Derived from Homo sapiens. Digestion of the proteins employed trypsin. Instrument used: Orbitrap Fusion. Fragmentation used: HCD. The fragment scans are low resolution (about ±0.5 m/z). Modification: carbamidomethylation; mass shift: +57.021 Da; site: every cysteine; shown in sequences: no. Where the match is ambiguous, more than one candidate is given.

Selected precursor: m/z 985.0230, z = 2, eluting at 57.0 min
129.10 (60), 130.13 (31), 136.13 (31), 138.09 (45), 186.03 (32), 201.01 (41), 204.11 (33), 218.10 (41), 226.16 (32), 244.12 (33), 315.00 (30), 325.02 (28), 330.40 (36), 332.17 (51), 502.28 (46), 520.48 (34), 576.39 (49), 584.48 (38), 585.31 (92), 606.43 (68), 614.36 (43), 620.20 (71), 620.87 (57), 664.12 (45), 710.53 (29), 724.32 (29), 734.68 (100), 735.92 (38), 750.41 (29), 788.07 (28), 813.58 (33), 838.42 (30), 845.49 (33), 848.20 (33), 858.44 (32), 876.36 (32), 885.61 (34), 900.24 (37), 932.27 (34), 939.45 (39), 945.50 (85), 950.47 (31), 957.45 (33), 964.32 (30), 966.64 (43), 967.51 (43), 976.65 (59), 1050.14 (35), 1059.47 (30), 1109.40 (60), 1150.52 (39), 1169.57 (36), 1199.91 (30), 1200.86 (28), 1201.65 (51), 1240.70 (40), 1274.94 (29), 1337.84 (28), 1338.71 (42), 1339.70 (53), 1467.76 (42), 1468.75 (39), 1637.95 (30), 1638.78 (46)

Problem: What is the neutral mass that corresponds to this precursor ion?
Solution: Result 1968.031 Da; calc: (m/z − 1.00728) × 2.

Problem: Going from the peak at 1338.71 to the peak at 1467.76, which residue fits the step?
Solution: The two peaks differ by 129.05; this matches glutamate (E), residue mass 129.04.

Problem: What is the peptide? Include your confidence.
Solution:
1. LAQRLQEAEEAVEAVNAK [firm]

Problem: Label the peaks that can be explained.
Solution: 218.10 -> y2 +AK | 332.17 -> y3 +N | 502.28 -> y5 +AV | 1059.47 -> y10 | 710.53 -> b6 | 1338.71 -> b12 | 1467.76 -> b13 +E | 1637.95 -> b15 +AV | 129.10 -> y1-18 | 1150.52 -> b10-18 | 1468.75 -> b13+i

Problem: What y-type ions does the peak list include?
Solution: y2, y3, y5 and y10.

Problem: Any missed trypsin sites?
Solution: Cleavage did not occur after R4; the total is 1.

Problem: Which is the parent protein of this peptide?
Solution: Myosin-7 (MYH7, P12883), residues 1393 to 1410.

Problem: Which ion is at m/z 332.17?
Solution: The peak at m/z 332.17 belongs to y3, i.e. the last 3 residues (NAK), charge 1+.